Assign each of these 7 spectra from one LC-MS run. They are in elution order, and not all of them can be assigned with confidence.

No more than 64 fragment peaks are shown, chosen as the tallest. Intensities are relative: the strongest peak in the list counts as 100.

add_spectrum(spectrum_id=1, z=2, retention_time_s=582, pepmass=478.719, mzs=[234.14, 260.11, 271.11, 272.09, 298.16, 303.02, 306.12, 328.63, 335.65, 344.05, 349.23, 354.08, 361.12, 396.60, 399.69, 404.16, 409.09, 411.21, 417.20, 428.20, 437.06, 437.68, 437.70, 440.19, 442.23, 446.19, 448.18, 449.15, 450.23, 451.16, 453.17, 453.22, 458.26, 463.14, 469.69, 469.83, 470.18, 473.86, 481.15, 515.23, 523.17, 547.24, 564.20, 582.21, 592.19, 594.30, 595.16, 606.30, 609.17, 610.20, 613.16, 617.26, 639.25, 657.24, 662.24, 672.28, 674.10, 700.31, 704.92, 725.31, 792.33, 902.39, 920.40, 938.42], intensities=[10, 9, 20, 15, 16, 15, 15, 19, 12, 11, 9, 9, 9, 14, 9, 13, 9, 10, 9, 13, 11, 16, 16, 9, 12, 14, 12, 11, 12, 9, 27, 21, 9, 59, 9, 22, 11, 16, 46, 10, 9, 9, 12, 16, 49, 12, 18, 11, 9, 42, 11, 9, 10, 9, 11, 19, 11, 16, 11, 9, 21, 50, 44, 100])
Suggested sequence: QQAEEISK and an aluminium ion in place of three protons (+23.958 Da), position not fixed by the fragments
Probability correct: 0.90
Not ruled out: none
Neutral mass: 955.423 Da
Ion assignments:
- 234.14: y2
- 700.31: y6
- 481.15: b4
- 610.20: b5
- 458.26: y4-H2O
- 463.14: b4-H2O
- 592.19: b5-H2O
- 453.17: a4
- 582.21: a5
- 354.08: int(AE(al)E)

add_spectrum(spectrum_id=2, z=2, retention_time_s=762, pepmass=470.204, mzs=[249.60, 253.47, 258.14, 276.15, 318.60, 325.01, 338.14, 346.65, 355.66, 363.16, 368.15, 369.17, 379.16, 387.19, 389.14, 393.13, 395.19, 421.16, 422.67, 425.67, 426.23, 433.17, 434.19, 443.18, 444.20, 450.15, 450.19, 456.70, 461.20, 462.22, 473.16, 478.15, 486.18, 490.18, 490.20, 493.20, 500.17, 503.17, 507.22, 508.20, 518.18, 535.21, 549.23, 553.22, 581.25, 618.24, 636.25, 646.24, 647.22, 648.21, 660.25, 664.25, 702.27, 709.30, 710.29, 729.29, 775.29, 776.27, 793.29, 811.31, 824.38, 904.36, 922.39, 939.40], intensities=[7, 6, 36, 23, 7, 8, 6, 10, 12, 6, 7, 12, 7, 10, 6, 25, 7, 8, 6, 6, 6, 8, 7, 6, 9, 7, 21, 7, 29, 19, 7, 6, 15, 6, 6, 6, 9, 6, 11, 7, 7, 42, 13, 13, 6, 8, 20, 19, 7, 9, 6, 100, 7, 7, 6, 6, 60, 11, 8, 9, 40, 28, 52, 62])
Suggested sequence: DPQIGEEK, carrying an aluminium ion in place of three protons (+23.958 Da) at an undetermined site
Probability correct: 0.85
Not ruled out: other, 0.15
Neutral mass: 938.393 Da
Ion assignments:
- 276.15: y2
- 462.22: y4
- 535.21: b5
- 664.25: b6
- 793.29: b7
- 258.14: y2-H2O
- 387.19: y3-H2O
- 444.20: y4-H2O
- 518.18: b5-NH3
- 646.24: b6-H2O
- 647.22: b6-NH3
- 775.29: b7-H2O
- 776.27: b7-NH3
- 636.25: a6
- 461.20: precursor-H2O^2+
- 939.40: precursor

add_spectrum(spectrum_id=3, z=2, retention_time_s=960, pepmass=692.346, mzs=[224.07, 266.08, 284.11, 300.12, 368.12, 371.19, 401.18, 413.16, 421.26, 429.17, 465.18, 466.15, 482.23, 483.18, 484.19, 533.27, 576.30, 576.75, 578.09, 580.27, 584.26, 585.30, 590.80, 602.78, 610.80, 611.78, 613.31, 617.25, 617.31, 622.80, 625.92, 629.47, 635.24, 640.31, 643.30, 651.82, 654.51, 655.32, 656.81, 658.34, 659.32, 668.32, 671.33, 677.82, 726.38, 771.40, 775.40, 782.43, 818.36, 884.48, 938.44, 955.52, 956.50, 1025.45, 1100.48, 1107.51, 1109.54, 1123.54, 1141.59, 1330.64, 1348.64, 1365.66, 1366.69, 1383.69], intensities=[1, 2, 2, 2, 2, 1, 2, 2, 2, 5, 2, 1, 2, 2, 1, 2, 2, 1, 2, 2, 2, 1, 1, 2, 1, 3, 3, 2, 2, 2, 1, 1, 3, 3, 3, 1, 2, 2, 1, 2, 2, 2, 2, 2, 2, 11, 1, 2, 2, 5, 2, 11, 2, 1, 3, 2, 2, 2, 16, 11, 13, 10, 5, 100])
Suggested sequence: NQGEAILH(cam)STEK
Probability correct: 0.35
Not ruled out: other, 0.65
Neutral mass: 1382.677 Da
Ion assignments:
- 771.40: y6
- 884.48: y7
- 955.52: y8
- 1141.59: y10
- 429.17: b4
- 613.31: b6
- 726.38: b7
- 640.31: y5-H2O
- 483.18: b5-NH3
- 401.18: a4
- 585.30: a6
- 1383.69: precursor
- 371.19: int(GEAI)
- 421.26: int(ILH(cam))

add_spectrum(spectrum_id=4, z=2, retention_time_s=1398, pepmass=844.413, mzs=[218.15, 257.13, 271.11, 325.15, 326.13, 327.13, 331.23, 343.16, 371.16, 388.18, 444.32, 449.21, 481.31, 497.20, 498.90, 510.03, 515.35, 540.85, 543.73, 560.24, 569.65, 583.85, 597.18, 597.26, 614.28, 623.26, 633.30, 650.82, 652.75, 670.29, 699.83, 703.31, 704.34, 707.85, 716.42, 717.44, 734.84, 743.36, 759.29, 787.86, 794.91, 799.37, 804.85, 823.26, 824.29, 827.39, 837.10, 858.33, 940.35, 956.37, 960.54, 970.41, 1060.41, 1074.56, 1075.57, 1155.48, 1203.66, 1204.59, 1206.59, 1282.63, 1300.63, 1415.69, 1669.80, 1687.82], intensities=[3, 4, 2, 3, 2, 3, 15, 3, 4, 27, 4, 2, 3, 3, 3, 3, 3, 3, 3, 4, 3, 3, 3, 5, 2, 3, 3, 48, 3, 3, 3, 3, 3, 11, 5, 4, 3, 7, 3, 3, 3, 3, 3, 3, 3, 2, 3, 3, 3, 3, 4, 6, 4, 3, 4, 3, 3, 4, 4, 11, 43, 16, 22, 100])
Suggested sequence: TTANPEDN(deam)QSNAILAK
Probability correct: 0.50
Not ruled out: TTANPEDNQ(deam)SNAILAK, 0.45
The fragments leave the site open.
Neutral mass: 1686.811 Da
Ion assignments (best match):
- 331.23: y3
- 444.32: y4
- 515.35: y5
- 716.42: y7
- 1074.56: y10
- 1300.63: y12
- 650.82: y12^2+
- 707.85: y13^2+
- 743.36: y14^2+
- 388.18: b4
- 614.28: b6
- 1282.63: y12-H2O
- 734.84: y14-NH3^2+
- 371.16: b4-NH3
- 597.26: b6-NH3
- 1687.82: precursor

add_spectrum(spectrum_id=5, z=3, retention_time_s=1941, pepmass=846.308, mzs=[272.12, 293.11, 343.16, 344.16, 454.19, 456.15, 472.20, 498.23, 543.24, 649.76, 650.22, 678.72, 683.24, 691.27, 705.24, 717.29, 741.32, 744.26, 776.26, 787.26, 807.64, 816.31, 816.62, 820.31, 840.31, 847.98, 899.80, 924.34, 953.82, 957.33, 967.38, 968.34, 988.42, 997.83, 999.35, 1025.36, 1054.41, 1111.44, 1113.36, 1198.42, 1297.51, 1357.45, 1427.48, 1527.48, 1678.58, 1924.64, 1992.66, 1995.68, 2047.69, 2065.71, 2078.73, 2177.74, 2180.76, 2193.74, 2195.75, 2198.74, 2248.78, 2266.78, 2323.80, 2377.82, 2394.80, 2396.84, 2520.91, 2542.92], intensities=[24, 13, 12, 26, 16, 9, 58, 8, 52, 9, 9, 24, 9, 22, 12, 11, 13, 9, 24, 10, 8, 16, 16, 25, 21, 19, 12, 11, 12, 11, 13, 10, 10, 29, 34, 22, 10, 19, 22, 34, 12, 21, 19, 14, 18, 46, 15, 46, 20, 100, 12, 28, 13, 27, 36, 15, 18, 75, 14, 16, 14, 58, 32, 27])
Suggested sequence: AAEAEAAQDMAEGGAGSFEGDHYEA, carrying an iron(III) ion in place of three protons (+52.911 Da) at an undetermined site
Probability correct: 0.40
Not ruled out: other, 0.60
Neutral mass: 2535.902 Da
Ion assignments:
- 691.27: y6
- 820.31: y7
- 967.38: y8
- 1054.41: y9
- 1111.44: y10
- 997.83: y19^2+
- 2065.71: y20
- 2394.80: y23
- 272.12: b3
- 343.16: b4
- 472.20: b5
- 543.24: b6
- 2047.69: y20-H2O
- 2177.74: y21-NH3
- 2248.78: y22-NH3
- 2377.82: y23-NH3
- 454.19: b5-H2O
- 840.31: precursor-H2O^3+

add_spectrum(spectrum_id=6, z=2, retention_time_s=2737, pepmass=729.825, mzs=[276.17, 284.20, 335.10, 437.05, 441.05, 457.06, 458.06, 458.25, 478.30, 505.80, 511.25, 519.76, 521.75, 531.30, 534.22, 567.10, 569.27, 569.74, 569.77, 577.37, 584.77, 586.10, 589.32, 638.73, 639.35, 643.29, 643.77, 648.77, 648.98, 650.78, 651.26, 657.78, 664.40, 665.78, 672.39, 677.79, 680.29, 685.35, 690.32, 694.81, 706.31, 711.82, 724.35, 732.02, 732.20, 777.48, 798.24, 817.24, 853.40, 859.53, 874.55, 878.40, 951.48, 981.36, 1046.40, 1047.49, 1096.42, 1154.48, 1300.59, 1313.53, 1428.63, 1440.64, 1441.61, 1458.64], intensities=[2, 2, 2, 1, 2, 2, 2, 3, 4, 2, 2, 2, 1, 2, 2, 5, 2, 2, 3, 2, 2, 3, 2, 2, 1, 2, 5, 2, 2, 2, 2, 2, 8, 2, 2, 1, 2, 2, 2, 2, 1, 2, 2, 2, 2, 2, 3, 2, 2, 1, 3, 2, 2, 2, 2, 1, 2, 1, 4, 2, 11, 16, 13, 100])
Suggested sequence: ASDEEPLSVLAFK with an iron(III) ion in place of three protons (+52.911 Da) (unlocalised)
Probability correct: 0.40
Not ruled out: other, 0.60
Neutral mass: 1457.635 Da
Ion assignments:
- 478.30: y4
- 577.37: y5
- 664.40: y6
- 777.48: y7
- 874.55: y8
- 650.78: y11^2+
- 567.10: b5-H2O
- 1458.64: precursor

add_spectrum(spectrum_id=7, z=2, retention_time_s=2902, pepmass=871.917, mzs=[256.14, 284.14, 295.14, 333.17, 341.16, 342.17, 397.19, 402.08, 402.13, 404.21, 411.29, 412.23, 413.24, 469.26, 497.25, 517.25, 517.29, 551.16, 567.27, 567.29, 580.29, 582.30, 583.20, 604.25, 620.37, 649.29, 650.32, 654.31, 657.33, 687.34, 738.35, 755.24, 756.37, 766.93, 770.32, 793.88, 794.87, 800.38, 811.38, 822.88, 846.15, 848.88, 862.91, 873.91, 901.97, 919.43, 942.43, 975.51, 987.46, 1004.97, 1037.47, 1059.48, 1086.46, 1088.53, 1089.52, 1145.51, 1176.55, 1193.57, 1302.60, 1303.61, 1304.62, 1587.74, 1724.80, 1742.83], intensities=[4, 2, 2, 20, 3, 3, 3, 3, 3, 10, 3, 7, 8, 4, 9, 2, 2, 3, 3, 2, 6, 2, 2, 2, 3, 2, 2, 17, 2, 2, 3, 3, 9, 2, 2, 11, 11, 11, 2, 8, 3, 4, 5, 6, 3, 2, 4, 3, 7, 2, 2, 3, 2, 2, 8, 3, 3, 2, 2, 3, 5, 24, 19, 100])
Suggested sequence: VGPWGTSAWFSYAN(deam)AK
Probability correct: 0.90
Not ruled out: none
Neutral mass: 1741.819 Da
Ion assignments:
- 333.17: y3
- 404.21: y4
- 567.27: y5
- 654.31: y6
- 987.46: y8
- 1145.51: y10
- 1303.61: y12
- 793.88: y14^2+
- 497.25: b5
- 756.37: b8
- 942.43: b9
- 1089.52: b10
- 1176.55: b11
- 580.29: b6-H2O
- 738.35: b8-H2O
- 469.26: a5
- 862.91: precursor-H2O^2+
- 1742.83: precursor
- 1304.62: y12 isotope

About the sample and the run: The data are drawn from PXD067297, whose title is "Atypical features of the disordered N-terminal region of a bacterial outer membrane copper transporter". The sample analysed here came from Caulobacter vibrioides NA1000. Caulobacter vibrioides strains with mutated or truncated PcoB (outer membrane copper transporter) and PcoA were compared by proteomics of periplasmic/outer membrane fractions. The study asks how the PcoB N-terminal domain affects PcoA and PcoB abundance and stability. Sample conditions: strain: NA1000; medium: PYE. Digestion enzyme: trypsin. The mass spectrometer used for acquisition was timsTOF Pro.